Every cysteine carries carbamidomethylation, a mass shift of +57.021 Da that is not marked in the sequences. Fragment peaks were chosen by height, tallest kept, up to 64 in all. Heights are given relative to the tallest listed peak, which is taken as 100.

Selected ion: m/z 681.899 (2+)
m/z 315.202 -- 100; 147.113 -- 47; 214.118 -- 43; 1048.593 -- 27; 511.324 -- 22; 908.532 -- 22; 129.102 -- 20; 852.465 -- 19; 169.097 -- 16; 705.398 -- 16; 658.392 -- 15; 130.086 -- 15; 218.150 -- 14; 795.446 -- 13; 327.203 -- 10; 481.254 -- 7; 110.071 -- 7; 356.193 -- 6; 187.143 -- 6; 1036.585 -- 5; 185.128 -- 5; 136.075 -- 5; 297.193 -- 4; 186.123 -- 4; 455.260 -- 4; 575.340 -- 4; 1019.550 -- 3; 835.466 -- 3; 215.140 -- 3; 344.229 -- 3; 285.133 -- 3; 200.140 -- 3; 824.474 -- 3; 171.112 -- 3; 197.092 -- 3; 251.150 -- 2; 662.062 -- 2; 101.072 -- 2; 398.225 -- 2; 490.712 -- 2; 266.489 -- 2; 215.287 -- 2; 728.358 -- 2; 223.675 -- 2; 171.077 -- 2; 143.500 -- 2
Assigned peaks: 147.113 = y1; 218.150 = y2; 315.202 = y3; 511.324 = y5; 658.392 = y6; 795.446 = y7; 398.225 = y7 2+; 908.532 = y8; 1036.585 = y9; 575.340 = y10 2+; 214.118 = b2; 327.203 = b3; 455.260 = b4; 705.398 = b6; 852.465 = b7; 1048.593 = b9; 129.102 = y1-H2O; 130.086 = y1-NH3; 200.140 = y2-H2O; 297.193 = y3-H2O; 197.092 = b2-NH3; 186.123 = a2; 824.474 = a7; 169.097 = int(PA); 251.150 = int(LH); 285.133 = int(HF); 356.193 = int(NLQ); 481.254 = int(HFPV); 101.072 = Imm-Q; 110.071 = Imm-H
Match: VNLQLHFPVPAK
How sure: 99%
Calculated mass: 1361.7820 Da | Bond coverage: 9 of 11 | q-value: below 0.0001 | From protein: Uncharacterized protein (NVIE_027770, A0A060HKL0) | Position in protein: 52-63 | Observed mass: 1361.783 Da | Residues whose order the peaks leave open: V1-N2, P8-V9

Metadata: The sample was obtained from Nitrososphaera viennensis EN76. Experimental condition: strain: EN76; material: cells; treatment: copper limitation (TETA chelator); time: 13 days; extract: TRIzol protein extract. Enzyme used for proteolysis: trypsin. Instrument = Q Exactive Plus. Fragments with a clear isotope pattern were recalculated as singly charged ions.